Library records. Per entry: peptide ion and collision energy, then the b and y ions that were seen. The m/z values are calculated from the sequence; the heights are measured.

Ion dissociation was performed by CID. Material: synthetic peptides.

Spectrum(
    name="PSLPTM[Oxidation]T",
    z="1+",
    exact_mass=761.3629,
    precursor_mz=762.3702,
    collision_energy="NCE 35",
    ms2=[(465.201, 1.000, "y4+"), (578.285, 0.230, "y5+"), (643.312, 0.160, "b6+"), (267.101, 0.060, "y2+"), (368.149, 0.030, "y3+"), (496.277, 0.020, "b5+")]
)

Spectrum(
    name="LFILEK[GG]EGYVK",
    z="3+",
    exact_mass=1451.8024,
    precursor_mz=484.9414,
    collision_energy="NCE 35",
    ms2=[(596.832, 1.000, "y9++"), (540.290, 0.190, "y8++"), (233.637, 0.150, "y4++"), (261.160, 0.140, "b2+"), (670.366, 0.110, "y10++"), (466.266, 0.080, "y4+"), (419.227, 0.050, "y6++"), (374.244, 0.040, "b3+"), (595.309, 0.040, "y5+"), (616.370, 0.020, "b5+"), (429.758, 0.010, "b6++"), (837.446, 0.010, "y6+"), (966.489, 0.010, "y7+")]
)

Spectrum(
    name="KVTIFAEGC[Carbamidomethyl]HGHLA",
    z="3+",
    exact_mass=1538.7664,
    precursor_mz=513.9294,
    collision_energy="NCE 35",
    ms2=[(706.343, 1.000, "y13++"), (669.325, 0.930, "b12++"), (656.809, 0.650, "y12++"), (549.743, 0.310, "y10++"), (660.408, 0.260, "b6+"), (376.169, 0.220, "y7++"), (751.330, 0.120, "y7+"), (440.690, 0.110, "y8++"), (606.285, 0.100, "y11++"), (534.278, 0.070, "y5+"), (397.219, 0.060, "y4+"), (476.209, 0.060, "y9++"), (572.284, 0.060, "b10++"), (789.451, 0.060, "b7+"), (880.373, 0.060, "y8+"), (203.139, 0.050, "y2+"), (951.410, 0.050, "y9+"), (1098.479, 0.050, "y10+"), (442.302, 0.040, "b4+"), (589.371, 0.040, "b5+"), (228.171, 0.030, "b2+"), (267.643, 0.030, "y5++"), (347.658, 0.030, "y6++"), (725.867, 0.030, "b13++"), (330.708, 0.020, "b6++"), (340.198, 0.020, "y3+"), (600.795, 0.020, "b11++"), (694.309, 0.020, "y6+"), (329.218, 0.010, "b3+"), (395.229, 0.010, "b7++"), (846.472, 0.010, "b8+")]
)

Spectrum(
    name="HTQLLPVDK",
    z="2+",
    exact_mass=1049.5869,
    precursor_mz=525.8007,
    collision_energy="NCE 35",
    ms2=[(458.261, 1.000, "y4+"), (812.488, 0.970, "y7+"), (593.341, 0.800, "b5+"), (913.535, 0.730, "y8+"), (239.114, 0.520, "b2+"), (904.489, 0.440, "b8+"), (684.429, 0.340, "y6+"), (262.140, 0.290, "y2+"), (789.462, 0.250, "b7+"), (480.257, 0.220, "b4+"), (571.345, 0.200, "y5+"), (457.271, 0.130, "y8++"), (367.172, 0.060, "b3+"), (240.632, 0.040, "b4++"), (229.634, 0.030, "y4++"), (342.718, 0.030, "y6++"), (452.748, 0.030, "b8++"), (361.208, 0.020, "y3+"), (395.235, 0.020, "b7++"), (690.393, 0.020, "b6+")]
)

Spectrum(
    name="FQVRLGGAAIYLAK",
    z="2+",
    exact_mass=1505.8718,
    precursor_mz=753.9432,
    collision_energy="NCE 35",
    ms2=[(1013.589, 1.000, "b10+"), (1176.652, 0.706, "b11+"), (1289.736, 0.608, "b12+"), (1360.774, 0.529, "b13+"), (900.505, 0.451, "b9+"), (494.297, 0.373, "y4+"), (331.234, 0.235, "y3+"), (507.298, 0.235, "b10++"), (588.830, 0.216, "b11++"), (450.756, 0.157, "b9++"), (531.304, 0.157, "b4+"), (829.468, 0.157, "b8+"), (863.499, 0.157, "y9+"), (645.372, 0.137, "b12++"), (678.419, 0.137, "y6+"), (701.409, 0.137, "b6+"), (616.380, 0.118, "y12++"), (680.409, 0.118, "y13++"), (976.583, 0.118, "y10+"), (276.134, 0.098, "b2+"), (607.381, 0.098, "y5+"), (218.150, 0.078, "y2+"), (488.795, 0.078, "y10++"), (644.388, 0.078, "b5+"), (566.846, 0.059, "y11++"), (375.203, 0.039, "b3+"), (415.238, 0.039, "b8++"), (806.477, 0.039, "y8+"), (1231.752, 0.039, "y12+"), (1132.684, 0.020, "y11+"), (1359.811, 0.020, "y13+")]
)

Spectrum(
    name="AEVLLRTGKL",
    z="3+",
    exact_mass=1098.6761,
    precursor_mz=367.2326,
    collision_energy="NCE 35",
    ms2=[(450.305, 1.000, "y8++"), (201.087, 0.160, "b2+"), (400.771, 0.120, "y7++"), (514.827, 0.090, "y9++"), (344.229, 0.030, "y6++"), (300.155, 0.020, "b3+"), (341.716, 0.020, "b6++"), (418.266, 0.010, "y4+")]
)

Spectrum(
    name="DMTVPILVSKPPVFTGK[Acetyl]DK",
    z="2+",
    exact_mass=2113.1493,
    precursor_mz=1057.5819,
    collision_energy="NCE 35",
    ms2=[(1030.557, 1.000, "y9+"), (834.490, 0.540, "y15++"), (1245.684, 0.330, "y11+"), (1667.973, 0.320, "y15+"), (1344.752, 0.180, "y12+"), (1158.652, 0.140, "y10+"), (1000.068, 0.110, "y18++"), (1457.836, 0.100, "y13+"), (884.024, 0.090, "y16++"), (737.383, 0.050, "y6+"), (869.480, 0.050, "b8+"), (934.548, 0.040, "y17++"), (590.314, 0.030, "y5+"), (639.860, 0.030, "b12++"), (770.412, 0.030, "b7+"), (933.504, 0.030, "y8+"), (956.512, 0.030, "b9+"), (348.122, 0.020, "b3+"), (489.267, 0.020, "y4+"), (729.422, 0.020, "y13++"), (836.451, 0.020, "y7+"), (984.529, 0.020, "b18++"), (1377.781, 0.020, "b13+"), (1570.920, 0.020, "y14+"), (515.782, 0.010, "y9++"), (657.328, 0.010, "b6+"), (689.394, 0.010, "b13++"), (1084.607, 0.010, "b10+"), (1524.849, 0.010, "b14+"), (1625.897, 0.010, "b15+"), (1968.051, 0.010, "b18+")]
)

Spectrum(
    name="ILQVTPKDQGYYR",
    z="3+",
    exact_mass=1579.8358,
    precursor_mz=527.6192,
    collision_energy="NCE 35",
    ms2=[(677.841, 1.000, "y11++"), (564.278, 0.260, "y9++"), (613.812, 0.250, "y10++"), (513.754, 0.110, "y8++"), (227.175, 0.100, "b2+"), (734.383, 0.100, "y12++"), (355.234, 0.090, "b3+"), (454.302, 0.040, "b4+"), (512.295, 0.020, "b9++"), (555.350, 0.020, "b5+"), (558.267, 0.020, "y4+")]
)